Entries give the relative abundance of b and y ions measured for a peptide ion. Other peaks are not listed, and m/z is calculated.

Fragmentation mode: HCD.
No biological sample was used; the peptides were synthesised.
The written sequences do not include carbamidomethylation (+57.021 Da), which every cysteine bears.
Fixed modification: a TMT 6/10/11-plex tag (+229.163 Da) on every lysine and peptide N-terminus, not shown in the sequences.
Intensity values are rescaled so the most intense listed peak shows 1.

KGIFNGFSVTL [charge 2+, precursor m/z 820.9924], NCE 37
"132.102","0.040" [y1] "233.150","0.250" [y2] "509.826","0.340" [b5++]
"538.337","0.780" [b6++] "587.428","0.100" [b1] "611.871","0.750" [b7++]
"644.450","0.070" [b2] "655.387","1.000" [b8++] "704.921","0.110" [b9++]
"755.445","0.050" [b10++] "757.534","0.070" [b3] "904.602","0.040" [b4]
"1018.645","0.060" [b5] "1075.666","0.060" [b6] "1222.735","0.040" [b7]
"1309.767","0.050" [b8]

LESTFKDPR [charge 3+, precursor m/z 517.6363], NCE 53
"175.119","0.970" [y1] "272.172","1.000" [y2] "343.254","0.100" [b1]
"472.297","0.080" [b2] "559.329","0.040" [b3] "660.377","0.020" [b4]

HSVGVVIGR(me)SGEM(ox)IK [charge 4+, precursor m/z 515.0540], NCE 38
"184.118","0.070" [b1++] "227.634","0.170" [b2++] "277.168","0.090" [b3++]
"305.679","0.560" [b4++] "355.213","0.160" [b5++] "367.229","0.350" [b1]
"376.276","0.420" [y1] "404.748","0.020" [b6++] "454.261","0.540" [b2]
"489.360","0.160" [y2] "502.295","0.070" [y12+++] "535.318","0.080" [y13+++]
"553.330","0.220" [b3] "561.313","0.020" [b14+++] "568.818","0.540" [y8++]
"610.351","1.000" [b4] "625.360","0.790" [y9++] "674.895","0.510" [y10++]
"709.419","0.460" [b5] "711.407","0.140" [b12++] "724.429","0.070" [y11++]
"752.940","0.240" [y12++] "808.488","0.090" [b6] "909.491","0.020" [y6]

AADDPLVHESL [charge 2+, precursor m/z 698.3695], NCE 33
"110.071","0.540" [imm H] "132.102","0.030" [y1] "301.207","0.060" [b1]
"485.235","0.470" [y4] "487.271","0.140" [b3] "524.785","0.500" [b8++]
"589.306","0.550" [b9++] "602.298","1.000" [b4] "632.822","0.300" [b10++]
"699.351","0.130" [b5] "794.441","0.220" [y7] "812.435","0.570" [b6]
"911.504","0.880" [b7] "1048.562","0.030" [b8]

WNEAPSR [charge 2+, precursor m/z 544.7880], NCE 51
"175.119","1.000" [y1] "359.204","0.310" [y3] "416.250","0.370" [b1]
"430.241","0.510" [y4] "530.292","0.640" [b2] "559.283","0.060" [y5]
"659.335","0.590" [b3] "673.326","0.100" [y6] "730.372","0.080" [b4]

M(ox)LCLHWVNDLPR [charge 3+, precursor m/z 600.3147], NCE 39
"175.119","0.400" [y1] "272.172","0.330" [y2] "377.206","0.130" [b1]
"385.256","1.000" [y3] "450.735","0.320" [b5++] "490.290","0.190" [b2]
"500.283","0.110" [y4] "518.770","0.110" [y8++] "543.775","0.080" [b6++]
"575.312","0.020" [y9++] "614.326","0.570" [y5] "650.320","0.440" [b3]
"655.327","0.030" [y10++] "707.844","0.040" [b9++] "713.394","0.950" [y6]
"763.404","0.420" [b4] "899.473","0.910" [y7] "900.463","0.560" [b5]
"1036.532","0.140" [y8]

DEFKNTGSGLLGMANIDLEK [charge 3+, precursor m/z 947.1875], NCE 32
"345.197","0.140" [b1] "376.276","0.640" [y1] "474.240","0.060" [b2]
"489.787","0.050" [b4++] "505.318","0.270" [y2] "597.332","0.070" [b6++]
"618.402","0.470" [y3] "625.843","0.130" [b7++] "669.359","0.180" [b8++]
"697.869","0.430" [b9++] "733.429","0.530" [y4] "754.411","0.860" [b10++]
"810.953","1.000" [b11++] "839.464","0.770" [b12++] "846.513","0.220" [y5]
"904.984","0.620" [b13++] "940.503","0.450" [b14++] "960.556","0.310" [y6]
"997.524","0.520" [b15++] "1031.593","0.280" [y7] "1054.067","0.180" [b16++]
"1111.580","0.180" [b17++] "1162.634","0.080" [y8] "1219.655","0.310" [y9]
"1232.643","0.090" [b19++] "1248.183","0.080" [y19++] "1332.740","0.210" [y10]

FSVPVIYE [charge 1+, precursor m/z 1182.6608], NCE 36
"311.124","0.050" [y2] "377.239","0.300" [b1] "464.271","1.000" [b2]
"563.339","0.460" [b3] "620.329","0.010" [y5] "660.392","0.070" [b4]
"759.460","0.120" [b5] "872.544","0.020" [b6]

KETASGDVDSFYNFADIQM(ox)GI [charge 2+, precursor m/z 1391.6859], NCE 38
"189.123","0.122" [y2] "336.159","0.365" [y3] "464.217","0.122" [y4]
"587.428","0.338" [b1] "724.885","0.892" [b10++] "798.419","0.851" [b11++]
"817.518","0.176" [b3] "879.951","0.608" [b12++] "888.555","0.176" [b4]
"936.973","1.000" [b13++] "975.588","0.149" [b5] "1010.507","0.230" [b14++]
"1032.609","0.068" [b6] "1046.025","0.068" [b15++] "1103.539","0.635" [b16++]
"1147.636","0.743" [b7] "1160.081","0.068" [b17++] "1246.704","0.108" [b8]
"1361.731","0.662" [b9] "1448.763","0.108" [b10] "1595.832","0.081" [b11]

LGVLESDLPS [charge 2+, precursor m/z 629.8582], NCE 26
"203.103","1.000" [y2] "316.187","0.030" [y3] "343.254","0.010" [b1]
"499.344","0.090" [b3] "612.428","0.110" [b4] "741.471","0.070" [b5]
"828.503","0.020" [b6] "943.530","0.710" [b7] "1056.614","0.850" [b8]